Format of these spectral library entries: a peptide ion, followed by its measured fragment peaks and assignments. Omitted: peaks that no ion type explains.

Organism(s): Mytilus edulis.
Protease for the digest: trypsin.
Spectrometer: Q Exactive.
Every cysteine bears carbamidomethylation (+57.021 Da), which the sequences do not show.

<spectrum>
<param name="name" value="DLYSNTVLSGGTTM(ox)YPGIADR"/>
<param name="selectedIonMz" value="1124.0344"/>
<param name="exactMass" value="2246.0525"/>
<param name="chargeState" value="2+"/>
<mz_array>1390.686 628.340 1341.606 1454.689 1277.605 1254.584 1190.577 175.119 1489.761 361.183 1039.491 775.361 791.398 694.307 1553.764 676.292 611.317 1197.560 229.118 285.119 1133.561 201.123 392.181 1590.807 677.284 303.128 975.482 365.147 216.097</mz_array>
<intensity_array>1.00 0.85 0.85 0.80 0.78 0.51 0.46 0.28 0.27 0.26 0.25 0.25 0.23 0.23 0.21 0.20 0.18 0.12 0.11 0.10 0.10 0.10 0.09 0.09 0.09 0.08 0.08 0.07 0.05</intensity_array>
<ann>"y14-CH4SO" "y6" "y13" "y14" "y13-CH4SO" "y12" "b12-H2O" "y1" "y15-CH4SO" "y3" "y9" "b7-H2O" "y7" "b6" "y15" "b6-H2O" "y6-NH3" "y11" "b2" "internal SNT-H2O" "y11-CH4SO" "a2" "b3" "y16-CH4SO" "b6-NH3" "internal SNT" "b9-H2O" "internal YSN" "internal NT"</ann>
</spectrum>
Match probability: 0.99